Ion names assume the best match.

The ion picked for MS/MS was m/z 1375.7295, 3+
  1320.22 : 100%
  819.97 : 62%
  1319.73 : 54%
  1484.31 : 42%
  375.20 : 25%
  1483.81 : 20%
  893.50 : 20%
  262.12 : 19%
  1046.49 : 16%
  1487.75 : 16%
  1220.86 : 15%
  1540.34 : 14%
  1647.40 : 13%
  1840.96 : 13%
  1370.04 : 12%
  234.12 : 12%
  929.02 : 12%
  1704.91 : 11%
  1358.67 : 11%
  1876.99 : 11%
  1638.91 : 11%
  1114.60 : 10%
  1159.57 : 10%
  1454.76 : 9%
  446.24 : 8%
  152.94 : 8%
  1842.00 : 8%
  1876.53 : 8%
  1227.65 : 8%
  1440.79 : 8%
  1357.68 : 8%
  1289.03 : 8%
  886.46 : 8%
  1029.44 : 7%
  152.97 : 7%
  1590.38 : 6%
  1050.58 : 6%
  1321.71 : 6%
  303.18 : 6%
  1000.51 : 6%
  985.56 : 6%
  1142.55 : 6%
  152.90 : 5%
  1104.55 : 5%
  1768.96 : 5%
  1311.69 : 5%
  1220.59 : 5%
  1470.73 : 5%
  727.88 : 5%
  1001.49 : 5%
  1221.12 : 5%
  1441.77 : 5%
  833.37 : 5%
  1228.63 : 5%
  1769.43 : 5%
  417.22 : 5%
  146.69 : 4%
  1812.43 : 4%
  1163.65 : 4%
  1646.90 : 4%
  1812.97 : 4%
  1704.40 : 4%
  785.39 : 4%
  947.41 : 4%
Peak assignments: y2 (303.18); y3 (417.22); y15 (1638.91); y15 2+ (819.97); y16 2+ (893.50); y17 2+ (929.02); y18 2+ (985.56); y21 2+ (1163.65); y24 2+ (1319.73); y27 2+ (1483.81); y28 2+ (1540.34); y30 2+ (1646.90); y31 2+ (1704.40); b2 (262.12); b3 (375.20); b4 (446.24); b8 (833.37); b9 (947.41); b10 (1046.49); b11 (1159.57); b14 (1487.75); y16-NH3 (1768.96); b11-NH3 (1142.55); b14-NH3 (1470.73); a2 (234.12); precursor-NH3 3+ (1370.04); y24 2+ iso1 (1320.22); y27 2+ iso1 (1484.31); y30 2+ iso1 (1647.40); y31 2+ iso1 (1704.91)
Peptide: NFLAGSQDNVISQIPSQVQELAFPGSAQAVEKLLKNQR
Confidence: highly likely
Molecular formula: C181H294N52O58; Monoisotopic mass: 4124.1655 Da; Error: +0.3 ppm; Share of listed intensity explained: 69%; Bond coverage: 16 of 37; Precursor neutral mass: 4124.167 Da

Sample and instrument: Metaproteomic survey of 17 fermented foods, each analysed in triplicate, to measure how much microbial protein contributes to the food proteome. This subset holds three tempeh runs. Sample conditions: material: tempeh; extract: SDS lysate, S-Trap tryptic peptides. Digestion was done with trypsin. The instrument was Orbitrap Exploris 480, and the fragmentation method was HCD.